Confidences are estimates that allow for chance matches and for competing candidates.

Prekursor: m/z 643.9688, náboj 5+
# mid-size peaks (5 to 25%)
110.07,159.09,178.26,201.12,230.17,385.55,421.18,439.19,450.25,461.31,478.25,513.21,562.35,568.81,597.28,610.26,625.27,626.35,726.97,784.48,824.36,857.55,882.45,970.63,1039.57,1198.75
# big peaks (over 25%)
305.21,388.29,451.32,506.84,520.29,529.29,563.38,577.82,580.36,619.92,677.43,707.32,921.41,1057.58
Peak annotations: 451.32 is y1; 580.36 is y2; 506.84 is y3++; 563.38 is y4++; 619.92 is y5++; 677.43 is y6++; 726.97 is y7++; 784.48 is y8++; 439.19 is b4; 625.27 is b5; 1057.58 is b6; 529.29 is b6++; 577.82 is b7++; 385.55 is b7+++; 626.35 is b8++; 450.25 is b9+++; 882.45 is b12++; 562.35 is y2-H2O; 421.18 is b4-H2O; 1039.57 is b6-H2O; 520.29 is b6-H2O++; 568.81 is b7-H2O++; 597.28 is a5; 478.25 is int. PPPW; 513.21 is int. PWND; 610.26 is int. PPWND; 707.32 is int. PPPWND; 110.07 is imm. H; 159.09 is imm. W; 305.21 is tag ion
Ranked matches:
* ETAHWK[TMTpro]PPPWNDVDILK[TMTpro]EK[TMTpro] (99%)
Modified residues: a TMTpro tag on K6, a TMTpro tag on K17 and a TMTpro tag on K19 | Molecular formula: C131[13C]21H234N30[15N]6O39 | Precursor mass error: +3.6 ppm | Intensity explained: 82% | Bonds covered: 14 of 18 | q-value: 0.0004 | From protein: NADH dehydrogenase [ubiquinone] iron-sulfur protein 2, mitochondrial (Ndufs2, Q91WD5) | Protein positions: 57-75 | Taxon: Mus musculus

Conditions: The specimen is from Mus musculus. Experimental condition: material: heart. The proteins were cleaved with trypsin. Fragmentation: HCD; instrument: Orbitrap Fusion Lumos.